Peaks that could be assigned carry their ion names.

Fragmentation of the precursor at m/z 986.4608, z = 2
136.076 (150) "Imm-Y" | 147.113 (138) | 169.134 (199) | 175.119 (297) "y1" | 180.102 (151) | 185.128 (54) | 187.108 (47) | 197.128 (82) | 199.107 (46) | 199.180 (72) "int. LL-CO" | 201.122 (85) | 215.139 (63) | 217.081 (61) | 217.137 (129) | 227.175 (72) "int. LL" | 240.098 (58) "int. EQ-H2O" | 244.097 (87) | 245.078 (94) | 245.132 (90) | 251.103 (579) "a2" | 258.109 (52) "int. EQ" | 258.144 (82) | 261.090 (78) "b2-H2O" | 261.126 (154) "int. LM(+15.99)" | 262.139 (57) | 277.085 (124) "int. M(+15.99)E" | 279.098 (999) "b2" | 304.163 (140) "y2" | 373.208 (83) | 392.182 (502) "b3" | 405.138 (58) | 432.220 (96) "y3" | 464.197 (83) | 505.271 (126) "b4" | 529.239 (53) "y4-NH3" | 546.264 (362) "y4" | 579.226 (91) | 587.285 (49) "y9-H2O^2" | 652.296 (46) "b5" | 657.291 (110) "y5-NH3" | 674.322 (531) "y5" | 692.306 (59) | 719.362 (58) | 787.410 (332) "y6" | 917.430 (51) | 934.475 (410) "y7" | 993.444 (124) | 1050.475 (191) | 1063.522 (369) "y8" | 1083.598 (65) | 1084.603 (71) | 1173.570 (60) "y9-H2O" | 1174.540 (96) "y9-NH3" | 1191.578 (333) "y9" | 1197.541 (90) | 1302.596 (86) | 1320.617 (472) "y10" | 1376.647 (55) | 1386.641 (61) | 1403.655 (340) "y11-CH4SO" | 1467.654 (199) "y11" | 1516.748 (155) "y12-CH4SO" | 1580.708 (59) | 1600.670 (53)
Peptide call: DYLLM(+15.99)EQEFIQNQER [confident]
Formula: C85H130N22O30S | Theoretical neutral mass: 1970.9044 Da | Matched intensity: 73% | Measured neutral mass: 1970.907 Da | Stretches of unproven order: D1-Y2
Probable co-eluting peptide: LMESDNSFGPGFLDSDDK, charge 2, m/z 987.43; its peaks: 147.113 is y1 | 245.132 is b2 | 262.139 is y2 | 464.197 is y4 | 579.226 is y5 | 692.306 is y6 | 1050.475 is y10 | 1197.541 is y11 | 1600.670 is y15

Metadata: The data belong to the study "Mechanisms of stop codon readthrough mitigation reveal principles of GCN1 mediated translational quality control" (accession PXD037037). Species in the dataset: Caenorhabditis elegans and Homo sapiens. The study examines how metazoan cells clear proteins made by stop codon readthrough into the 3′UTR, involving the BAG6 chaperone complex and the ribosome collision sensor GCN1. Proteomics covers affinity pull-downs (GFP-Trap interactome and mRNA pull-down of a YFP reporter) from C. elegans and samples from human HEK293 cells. Peptides were generated by digestion with trypsin. Fragmentation was carried out by HCD, with Q Exactive HF as the instrument.